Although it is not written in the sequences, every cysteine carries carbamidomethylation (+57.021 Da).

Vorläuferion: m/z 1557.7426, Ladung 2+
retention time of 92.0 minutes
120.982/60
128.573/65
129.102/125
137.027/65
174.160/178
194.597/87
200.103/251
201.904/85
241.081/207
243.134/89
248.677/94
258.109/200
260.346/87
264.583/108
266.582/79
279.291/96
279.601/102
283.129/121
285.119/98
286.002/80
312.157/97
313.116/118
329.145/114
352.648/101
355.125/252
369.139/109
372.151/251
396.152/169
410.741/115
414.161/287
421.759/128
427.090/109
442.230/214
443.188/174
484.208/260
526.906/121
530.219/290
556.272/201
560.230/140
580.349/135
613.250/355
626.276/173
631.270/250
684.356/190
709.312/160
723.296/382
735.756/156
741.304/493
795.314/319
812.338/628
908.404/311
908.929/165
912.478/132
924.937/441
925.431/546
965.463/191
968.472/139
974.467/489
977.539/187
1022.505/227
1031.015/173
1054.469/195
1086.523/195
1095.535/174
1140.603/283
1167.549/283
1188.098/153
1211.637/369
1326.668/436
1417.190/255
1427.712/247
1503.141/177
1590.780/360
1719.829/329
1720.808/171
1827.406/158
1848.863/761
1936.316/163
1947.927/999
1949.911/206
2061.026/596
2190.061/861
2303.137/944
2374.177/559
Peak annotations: {"283.129": "y2 +TY", "484.208": "y4 +NS", "613.250": "y5 +E", "741.304": "y6 +Q", "812.338": "y7 +A", "925.431": "y8 +L", "1054.469": "y9 +E", "1167.549": "y10 +L", "977.539": "b9", "1140.603": "b10 +Y", "1211.637": "b11 +A", "1326.668": "b12 +D", "1427.712": "b13 +T", "1590.780": "b14 +Y", "1719.829": "b15 +E", "1848.863": "b16 +E", "924.937": "b16(2+)", "1947.927": "b17 +V", "974.467": "b17(2+)", "2061.026": "b18 +L", "1031.015": "b18(2+)", "2190.061": "b19 +E", "1095.535": "b19(2+)", "2303.137": "b20 +L", "2374.177": "b21 +A", "723.296": "y6-H2O", "795.314": "y7-NH3", "908.404": "y8-NH3", "580.349": "b6-H2O", "965.463": "b17-H2O(2+)", "1022.505": "b18-NH3(2+)", "1086.523": "b19-H2O(2+)", "200.103": "internal-AQ", "243.134": "internal-IE", "258.109": "internal-QE", "329.145": "internal-AQE", "372.151": "internal-QEN", "442.230": "internal-ELAQ", "443.188": "internal-AQEN"}
First choice: SIGQLVIEHYADTYEEVLELAQENSTY (confidence 0.99)
Modifications: none
Monoisotopic mass: 3113.4717 Da
Precursor mass error: -0.3 ppm
Bond coverage: 16 of 26
Protein: pH-regulated antigen PRA1 (PRA1, P87020)
Residues: 185-211
Cleavage: one end was not made by the enzyme
Order not fixed by the main ion series: S1-H9, N24-S25, T26-Y27

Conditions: Sample: Candida albicans. Sample details: strain: SC5314; material: biofilm-derived extracellular vesicles; medium: RPMI 1640 with HEPES; time: 48 h biofilm growth. The proteins underwent trypsin digestion. Run on Q Exactive HF.